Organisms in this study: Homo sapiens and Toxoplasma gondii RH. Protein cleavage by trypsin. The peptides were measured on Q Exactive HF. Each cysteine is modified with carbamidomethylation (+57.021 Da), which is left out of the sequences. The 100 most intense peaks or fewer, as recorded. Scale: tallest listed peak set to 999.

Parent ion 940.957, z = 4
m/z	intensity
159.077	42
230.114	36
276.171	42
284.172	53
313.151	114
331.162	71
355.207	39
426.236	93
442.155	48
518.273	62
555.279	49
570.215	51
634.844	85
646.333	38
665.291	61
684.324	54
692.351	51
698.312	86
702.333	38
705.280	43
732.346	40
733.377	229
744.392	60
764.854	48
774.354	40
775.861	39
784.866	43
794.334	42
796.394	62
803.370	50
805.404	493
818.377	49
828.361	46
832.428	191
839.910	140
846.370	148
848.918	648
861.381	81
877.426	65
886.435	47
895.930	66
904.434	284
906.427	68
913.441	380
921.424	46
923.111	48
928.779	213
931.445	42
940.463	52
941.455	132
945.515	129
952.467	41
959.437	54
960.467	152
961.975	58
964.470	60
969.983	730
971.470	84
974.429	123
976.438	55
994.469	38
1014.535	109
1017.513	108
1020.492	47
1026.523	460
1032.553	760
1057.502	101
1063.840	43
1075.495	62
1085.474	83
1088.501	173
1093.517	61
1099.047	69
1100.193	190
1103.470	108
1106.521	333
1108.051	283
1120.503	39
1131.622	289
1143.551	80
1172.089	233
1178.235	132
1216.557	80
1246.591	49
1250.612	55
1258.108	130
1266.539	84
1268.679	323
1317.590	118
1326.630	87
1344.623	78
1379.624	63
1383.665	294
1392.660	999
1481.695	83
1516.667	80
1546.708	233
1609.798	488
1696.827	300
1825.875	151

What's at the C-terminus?
Lysine, written K.

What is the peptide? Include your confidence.
1. SAATIEEFKPGDGDGAYLLESPEDHVSLVSQYAHK (confidence 99%)

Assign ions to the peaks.
b(2): 159.077
b(3): 230.114
int(FK): 276.171
y(2): 284.172
b(4)-H2O: 313.151
b(4): 331.162
y(3): 355.207
b(5)-H2O: 426.236
int(PGDGD): 442.155
y(4): 518.273
b(6)-H2O: 555.279
y(11)^2: 634.844
y(5): 646.333
int(PEDHVS): 665.291
b(7)-H2O: 684.324
y(12)^2: 692.351
b(7): 702.333
b(16)-H2O^2: 764.854
y(14)-H2O^2: 796.394
y(14)^2: 805.404
y(7): 832.428
y(15)-H2O^2: 839.910
y(15)^2: 848.918
y(24)^3: 877.426
y(16)-H2O^2: 904.434
y(16)^2: 913.441
y(26)^3: 928.779
y(8): 945.515
b(9)-NH3: 960.467
y(17)^2: 969.983
y(27)^3: 971.470
y(9)-H2O: 1014.535
y(18)-H2O^2: 1017.513
y(28)^3: 1020.492
y(18)^2: 1026.523
y(9): 1032.553
y(19)-H2O^2: 1099.047
y(30)^3: 1106.521
y(19)^2: 1108.051
y(10): 1131.622
y(21)^2: 1172.089
b(12): 1246.591
y(23)^2: 1258.108
y(11): 1268.679
y(26)-H2O^2: 1383.665
y(26)^2: 1392.660
b(16): 1546.708
y(14): 1609.798
y(15): 1696.827
y(16): 1825.875

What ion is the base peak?
m/z: 1392.660 | Ion: y(26)^2 | Description: the last 26 residues (PGDGDGAYLLESPEDHVSLVSQYAHK), charge 2+

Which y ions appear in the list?
y2, y3, y4, y5, y7, y8, y9, y10, y11, y12, y14, y15, y16, y17, y18, y19, y21, y23, y24, y26, y27, y28 and y30.

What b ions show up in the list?
b2, b3, b4, b7, b12 and b16.

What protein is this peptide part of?
Immune mapped protein 2 N-terminal domain-containing protein (BN1205_023360, A0A0F7V463, Toxoplasma gondii), residues 66 to 100 (shared; other genes: 1).